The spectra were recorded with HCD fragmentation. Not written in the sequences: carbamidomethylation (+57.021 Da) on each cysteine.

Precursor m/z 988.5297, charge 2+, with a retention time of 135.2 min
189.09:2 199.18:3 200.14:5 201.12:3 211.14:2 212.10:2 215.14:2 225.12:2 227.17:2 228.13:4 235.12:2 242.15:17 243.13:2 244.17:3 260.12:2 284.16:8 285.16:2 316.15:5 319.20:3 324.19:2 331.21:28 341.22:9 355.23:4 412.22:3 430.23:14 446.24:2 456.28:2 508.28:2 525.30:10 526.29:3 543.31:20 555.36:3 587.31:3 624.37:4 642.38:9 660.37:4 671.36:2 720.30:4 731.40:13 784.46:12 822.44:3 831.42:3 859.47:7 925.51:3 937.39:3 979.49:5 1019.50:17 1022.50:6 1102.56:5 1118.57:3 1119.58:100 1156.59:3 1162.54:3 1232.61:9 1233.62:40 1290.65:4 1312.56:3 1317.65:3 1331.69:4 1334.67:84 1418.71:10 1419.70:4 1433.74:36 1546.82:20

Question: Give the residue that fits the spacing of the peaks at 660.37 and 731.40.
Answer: Observed 71.03, residue mass 71.04, matched to alanine (A).

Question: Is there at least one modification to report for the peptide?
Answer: None to report.

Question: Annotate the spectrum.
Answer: 331.21 y3; 446.24 y4; 660.37 y6; 731.40 y7; 859.47 y8; 1119.58 y10; 1233.62 y11; 1334.67 y12; 1433.74 y13; 1546.82 y14; 189.09 b2; 430.23 b4; 543.31 b5; 642.38 b6; 1102.56 y10-NH3; 1317.65 y12-NH3; 284.16 b3-H2O; 412.22 b4-H2O; 525.30 b5-H2O; 526.29 b5-NH3; 624.37 b6-H2O; 201.12 internal-VT; 212.10 internal-NP; 215.14 internal-TL; 242.15 internal-LQ; 341.22 internal-QLV; 355.23 internal-LQL; 456.28 internal-TLQL

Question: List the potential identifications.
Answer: {"STLQLVTNPYQATIDGVR": "99%"}

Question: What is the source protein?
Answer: DNA polymerase delta subunit 2 (POLD2, P49005), residues 323 to 340.

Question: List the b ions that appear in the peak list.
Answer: b2, b4, b5 and b6.

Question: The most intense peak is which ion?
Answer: The peak at m/z 1119.58 belongs to y10, i.e. the last 10 residues (PYQATIDGVR), charge 1+.

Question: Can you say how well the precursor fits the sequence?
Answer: A theoretical m/z of 988.5260 puts the error at +3.7 ppm.